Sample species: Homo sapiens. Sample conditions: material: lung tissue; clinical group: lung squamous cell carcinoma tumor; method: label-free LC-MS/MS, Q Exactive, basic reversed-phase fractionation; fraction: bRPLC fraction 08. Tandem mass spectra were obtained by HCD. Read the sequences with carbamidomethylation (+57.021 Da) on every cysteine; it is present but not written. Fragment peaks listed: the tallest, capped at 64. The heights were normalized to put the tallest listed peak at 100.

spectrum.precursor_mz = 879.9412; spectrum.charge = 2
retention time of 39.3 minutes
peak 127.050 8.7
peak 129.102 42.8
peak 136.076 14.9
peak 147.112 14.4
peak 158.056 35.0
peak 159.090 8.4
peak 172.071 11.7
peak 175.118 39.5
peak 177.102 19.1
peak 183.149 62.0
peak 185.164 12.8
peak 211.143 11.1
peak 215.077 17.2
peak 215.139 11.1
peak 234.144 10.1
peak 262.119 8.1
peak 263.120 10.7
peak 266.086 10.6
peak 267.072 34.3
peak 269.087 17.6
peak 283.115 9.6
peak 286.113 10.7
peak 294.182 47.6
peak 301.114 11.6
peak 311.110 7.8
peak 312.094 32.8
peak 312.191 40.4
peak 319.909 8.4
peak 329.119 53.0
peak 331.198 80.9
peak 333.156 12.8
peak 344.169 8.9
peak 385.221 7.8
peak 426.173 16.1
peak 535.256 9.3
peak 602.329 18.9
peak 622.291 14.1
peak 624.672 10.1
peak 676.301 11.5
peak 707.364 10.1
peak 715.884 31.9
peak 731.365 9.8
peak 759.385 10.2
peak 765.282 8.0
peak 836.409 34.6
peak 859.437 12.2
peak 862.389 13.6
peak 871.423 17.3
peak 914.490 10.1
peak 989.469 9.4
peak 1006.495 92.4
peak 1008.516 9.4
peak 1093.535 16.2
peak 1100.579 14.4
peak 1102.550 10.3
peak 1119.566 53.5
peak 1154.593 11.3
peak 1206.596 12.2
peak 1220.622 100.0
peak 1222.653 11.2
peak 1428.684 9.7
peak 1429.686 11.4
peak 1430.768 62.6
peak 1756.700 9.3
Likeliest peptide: [Carbamyl]-NGNPITIFQERDPSK
Posterior probability: 99%
PTMs: carbamylation on the N-terminus
Molecular formula: C75H119N23O26
Theoretical neutral mass: 1757.8697 Da
Precursor mass error: -1.0 ppm
Bonds covered: 13 of 14
Species: Homo sapiens
Stretches of unproven order: R11-D12
Marked peaks: 1220.622 y10 | 1006.495 y8 | 331.198 y3 | 1430.768 y12 | 183.149 internal PI-CO | 1119.566 y9 | 329.119 b3 | 294.182 internal PIT-H2O | 129.102 y1-H2O | 312.191 internal PIT | 158.056 b1 | 312.094 b3-NH3 | 715.884 y12++ | 602.329 y5 | 871.423 p-NH3++ | 215.077 b2 | 426.173 b4 | 147.112 y1 | 622.291 b6-H2O | 859.437 y7 | 172.071 internal GN | 1429.686 b12 isotope | 211.143 internal PI | 215.139 internal IT | 1102.550 y9-NH3 | 234.144 y2 | 707.364 y12-NH3++ | 731.365 y6 | 1428.684 b12 | 989.469 y8-NH3 | 311.110 b3-H2O